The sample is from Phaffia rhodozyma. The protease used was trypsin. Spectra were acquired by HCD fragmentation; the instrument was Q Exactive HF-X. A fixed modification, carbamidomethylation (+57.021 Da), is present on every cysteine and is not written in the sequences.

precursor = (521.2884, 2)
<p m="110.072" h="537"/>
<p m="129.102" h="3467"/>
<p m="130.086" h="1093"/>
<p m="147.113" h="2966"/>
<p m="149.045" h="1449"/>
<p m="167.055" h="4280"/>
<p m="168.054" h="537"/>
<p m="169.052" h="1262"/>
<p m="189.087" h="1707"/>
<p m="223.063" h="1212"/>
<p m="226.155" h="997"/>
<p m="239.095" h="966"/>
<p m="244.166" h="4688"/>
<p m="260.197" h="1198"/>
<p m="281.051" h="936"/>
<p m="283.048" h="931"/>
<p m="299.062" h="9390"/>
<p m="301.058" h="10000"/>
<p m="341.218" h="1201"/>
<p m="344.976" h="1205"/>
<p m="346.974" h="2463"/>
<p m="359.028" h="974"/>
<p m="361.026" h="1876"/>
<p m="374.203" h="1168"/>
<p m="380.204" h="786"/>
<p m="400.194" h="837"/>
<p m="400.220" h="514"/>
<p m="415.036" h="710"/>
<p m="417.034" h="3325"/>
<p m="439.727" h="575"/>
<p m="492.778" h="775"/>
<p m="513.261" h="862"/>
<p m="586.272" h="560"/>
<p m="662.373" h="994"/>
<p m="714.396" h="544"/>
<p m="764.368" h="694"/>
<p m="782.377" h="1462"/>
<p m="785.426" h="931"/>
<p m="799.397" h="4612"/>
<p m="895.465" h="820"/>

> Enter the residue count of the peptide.
Its length is 8 residues.

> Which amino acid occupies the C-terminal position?
Residue: lysine (K).

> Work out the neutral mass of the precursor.
M = (m/z − 1.00728) × 2 = 1040.562 Da.

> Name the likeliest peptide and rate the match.
K(gg)HDSSILK 99%

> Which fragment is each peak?
147.113 y1; 260.197 y2; 662.373 y6; 400.220 y7++; 380.204 b2; 782.377 b6; 895.465 b7; 129.102 y1-H2O; 130.086 y1-NH3; 764.368 b6-H2O; 439.727 b7-NH3++; 110.072 immonium H

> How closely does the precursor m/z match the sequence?
The calculated m/z comes out at 521.2880, for an error of +0.8 ppm.

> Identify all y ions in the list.
y1, y2, y6 and y7.